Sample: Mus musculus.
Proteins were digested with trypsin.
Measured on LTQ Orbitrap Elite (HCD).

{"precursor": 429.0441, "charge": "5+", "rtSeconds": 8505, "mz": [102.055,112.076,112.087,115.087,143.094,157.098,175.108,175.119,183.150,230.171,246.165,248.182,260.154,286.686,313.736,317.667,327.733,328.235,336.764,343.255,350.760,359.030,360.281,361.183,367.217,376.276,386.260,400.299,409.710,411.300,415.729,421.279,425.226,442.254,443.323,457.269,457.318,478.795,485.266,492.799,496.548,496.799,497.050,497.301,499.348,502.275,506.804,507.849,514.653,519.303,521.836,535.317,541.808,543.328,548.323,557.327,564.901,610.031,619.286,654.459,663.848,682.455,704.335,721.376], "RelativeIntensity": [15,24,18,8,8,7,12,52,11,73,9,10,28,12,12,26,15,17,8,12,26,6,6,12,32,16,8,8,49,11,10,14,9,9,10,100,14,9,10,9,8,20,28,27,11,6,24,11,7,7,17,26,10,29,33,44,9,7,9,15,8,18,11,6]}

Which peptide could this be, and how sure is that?
[+229.1629]-IGRIEDVTPIPSDSTRR (secure, 99%)

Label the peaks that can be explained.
{"175.119": "y1 +R", "519.303": "y4 +STR", "260.154": "y4 2+", "317.667": "y5 2+ +D", "361.183": "y6 2+ +S", "409.710": "y7 2+ +P", "343.255": "b1 +[+229.1629]-I", "457.269": "b6 2+", "506.804": "b7 2+ +V", "557.327": "b8 2+ +T", "502.275": "y4-NH3", "704.335": "y6-NH3", "548.323": "b8-H2O 2+", "102.055": "imm(E)", "112.087": "imm(R-NH3)", "230.171": "tag ion"}

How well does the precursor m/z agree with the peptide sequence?
Calc. m/z 429.0433, error +1.8 ppm.

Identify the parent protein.
Small ribosomal subunit protein uS11 (Rps14, P62264), residues 126 to 142.

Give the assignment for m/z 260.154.
The ion at m/z 260.154 is y4 2+, corresponding to the last 4 residues (STRR), charge 2+.